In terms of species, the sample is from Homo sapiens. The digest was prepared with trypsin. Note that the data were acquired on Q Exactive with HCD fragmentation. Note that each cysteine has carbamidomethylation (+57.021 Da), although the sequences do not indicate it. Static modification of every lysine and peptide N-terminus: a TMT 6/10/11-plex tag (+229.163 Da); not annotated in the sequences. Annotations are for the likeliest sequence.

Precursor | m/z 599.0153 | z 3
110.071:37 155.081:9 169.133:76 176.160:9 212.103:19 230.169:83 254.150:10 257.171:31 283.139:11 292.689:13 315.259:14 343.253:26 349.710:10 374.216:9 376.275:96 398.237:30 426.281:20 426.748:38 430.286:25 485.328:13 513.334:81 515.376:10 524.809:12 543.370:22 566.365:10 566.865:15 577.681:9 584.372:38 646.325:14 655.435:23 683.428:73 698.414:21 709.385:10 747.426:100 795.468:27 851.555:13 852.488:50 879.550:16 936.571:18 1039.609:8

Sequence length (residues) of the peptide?
Length: 13 residues.

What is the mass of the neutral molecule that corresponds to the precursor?
Applying (m/z − 1.00728) × 3 yields 1794.024 Da.

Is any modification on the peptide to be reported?
Yes. What should be reported: oxidation on M5.

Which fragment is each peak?
y1 +K	376.28
y2 +H	513.33
y2^2	257.17
y3 +A	584.37
y3^2	292.69
y4 +N	698.41
y4^2	349.71
y5 +P	795.47
y5^2	398.24
y6 +G	852.49
y6^2	426.75
y8^2 +PV	524.81
b1 +I	343.25
b2 +S	430.29
b3 +L	543.37
b5 +GM(+15.99)	747.43
y3-H2O	566.37
b5-CH4SO	683.43
b7-CH4SO	879.55
b8-CH4SO	936.57
a1	315.26
a3	515.38
precursor-CH4SO^3	577.68
internal GP	155.08
internal PN	212.10
internal PVG	254.15
internal PNA	283.14
Imm-H	110.07
whole tag	230.17

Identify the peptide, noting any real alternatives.
ISLGM(+15.99)PVGPNAHK, high, 99%